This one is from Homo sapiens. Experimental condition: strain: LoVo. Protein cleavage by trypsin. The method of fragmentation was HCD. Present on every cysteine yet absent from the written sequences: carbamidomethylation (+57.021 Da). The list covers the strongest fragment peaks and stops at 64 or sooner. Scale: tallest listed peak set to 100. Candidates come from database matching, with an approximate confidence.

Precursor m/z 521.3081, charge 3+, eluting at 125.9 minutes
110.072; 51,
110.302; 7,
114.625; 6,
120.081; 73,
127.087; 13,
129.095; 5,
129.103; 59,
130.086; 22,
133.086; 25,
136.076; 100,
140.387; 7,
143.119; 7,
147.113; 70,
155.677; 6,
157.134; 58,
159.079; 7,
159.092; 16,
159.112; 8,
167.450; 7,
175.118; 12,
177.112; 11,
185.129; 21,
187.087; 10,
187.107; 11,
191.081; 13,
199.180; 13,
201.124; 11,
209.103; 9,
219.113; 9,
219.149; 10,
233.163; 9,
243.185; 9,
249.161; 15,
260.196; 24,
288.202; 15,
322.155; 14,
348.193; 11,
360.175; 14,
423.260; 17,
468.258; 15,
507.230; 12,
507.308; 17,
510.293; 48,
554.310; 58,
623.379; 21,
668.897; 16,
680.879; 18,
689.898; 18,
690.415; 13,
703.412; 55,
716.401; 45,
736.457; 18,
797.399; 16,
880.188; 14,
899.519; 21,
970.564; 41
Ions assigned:
Y immonium: 136.08
y1+: 147.11
a1+: 129.10
y9++: 554.31
y12++: 703.41
H immonium: 110.07
y4+: 510.29
y8+: 970.56
y2+: 260.20
y1-NH3+: 130.09
y7+: 899.52
y5+: 623.38
y6+: 736.46
y3+: 423.26
internal AYI: 348.19
internal IS: 201.12
b4-H2O++: 219.15
internal HA: 209.10
Call: (+43.01)-LAKVHAYIISYLK, probability 0.99
Modifications: carbamylation on the N-terminus | Monoisotopic mass: 1560.9028 Da | Share of listed intensity explained: 51% | Bonds covered: 10 of 12 | From protein: EH domain-containing protein 4 (EHD4, Q9H223) | Organism: Homo sapiens | Measured neutral mass: 1560.902 Da | Stretches of unproven order: A2-V4